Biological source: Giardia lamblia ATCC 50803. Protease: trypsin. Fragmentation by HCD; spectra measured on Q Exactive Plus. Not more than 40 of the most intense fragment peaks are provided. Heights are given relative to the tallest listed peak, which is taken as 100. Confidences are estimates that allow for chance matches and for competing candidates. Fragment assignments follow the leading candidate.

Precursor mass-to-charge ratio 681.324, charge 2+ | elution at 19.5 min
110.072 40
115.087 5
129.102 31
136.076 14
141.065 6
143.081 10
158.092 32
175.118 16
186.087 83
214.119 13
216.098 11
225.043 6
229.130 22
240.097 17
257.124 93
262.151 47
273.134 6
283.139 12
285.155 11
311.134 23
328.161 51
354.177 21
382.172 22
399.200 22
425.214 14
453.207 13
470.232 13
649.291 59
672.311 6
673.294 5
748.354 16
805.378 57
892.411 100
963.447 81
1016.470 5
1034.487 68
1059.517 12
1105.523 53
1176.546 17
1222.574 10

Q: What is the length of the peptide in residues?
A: It has 15 residues.

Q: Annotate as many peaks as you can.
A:
175.118 → y1 +R
262.151 → y2 +S
649.291 → y6
748.354 → y7 +V
805.378 → y8 +G
892.411 → y9 +S
963.447 → y10 +A
1034.487 → y11 +A
1105.523 → y12 +A
186.087 → b2 +NA
257.124 → b3 +A
328.161 → b4 +A
399.200 → b5 +A
470.232 → b6 +A
1016.470 → y11-H2O
240.097 → b3-NH3
311.134 → b4-NH3
382.172 → b5-NH3
453.207 → b6-NH3
158.092 → a2
229.130 → a3
672.311 → prec-H2O(2+)
115.087 → internal AA-CO
143.081 → internal AA
214.119 → internal AAA
216.098 → internal TN
285.155 → internal AAAA

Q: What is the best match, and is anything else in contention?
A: NAAAAASGVGTNDSR
Confidence in the match: near certain
Other possibilities: n/a

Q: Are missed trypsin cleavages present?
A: Missed cleavages: none.